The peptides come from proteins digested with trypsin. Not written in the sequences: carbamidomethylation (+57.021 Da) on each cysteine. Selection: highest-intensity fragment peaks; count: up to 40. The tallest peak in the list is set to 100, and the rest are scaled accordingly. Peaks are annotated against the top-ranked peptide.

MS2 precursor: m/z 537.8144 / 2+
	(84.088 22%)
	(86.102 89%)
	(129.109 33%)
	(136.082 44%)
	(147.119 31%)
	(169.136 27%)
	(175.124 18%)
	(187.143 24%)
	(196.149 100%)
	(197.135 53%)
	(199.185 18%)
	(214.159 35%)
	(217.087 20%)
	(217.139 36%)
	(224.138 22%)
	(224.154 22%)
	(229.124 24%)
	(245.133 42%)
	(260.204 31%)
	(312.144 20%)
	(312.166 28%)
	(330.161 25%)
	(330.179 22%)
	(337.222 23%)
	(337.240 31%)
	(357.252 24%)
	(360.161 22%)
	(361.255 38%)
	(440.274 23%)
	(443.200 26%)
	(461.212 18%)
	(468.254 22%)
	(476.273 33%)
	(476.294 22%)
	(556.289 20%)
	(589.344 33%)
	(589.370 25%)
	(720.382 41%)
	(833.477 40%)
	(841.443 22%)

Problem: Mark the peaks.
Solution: y2 = 260.204; y3 = 361.255; y4 = 476.273; y5 = 589.344; y6 = 720.382; y7 = 833.477; b2-H2O = 224.138; b3-H2O = 337.222; b4-H2O = 468.254; a2 = 214.159; int. IDT = 330.161; int. MID = 360.161; int. MIDT = 461.212

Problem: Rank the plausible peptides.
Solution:
1. QILMIDTIK: 0.99

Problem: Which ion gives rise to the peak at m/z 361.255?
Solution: The ion observed at m/z 361.255 is y3. It represents the last 3 residues (TIK), charge 1+.

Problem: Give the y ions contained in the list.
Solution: y2, y3, y4, y5, y6 and y7.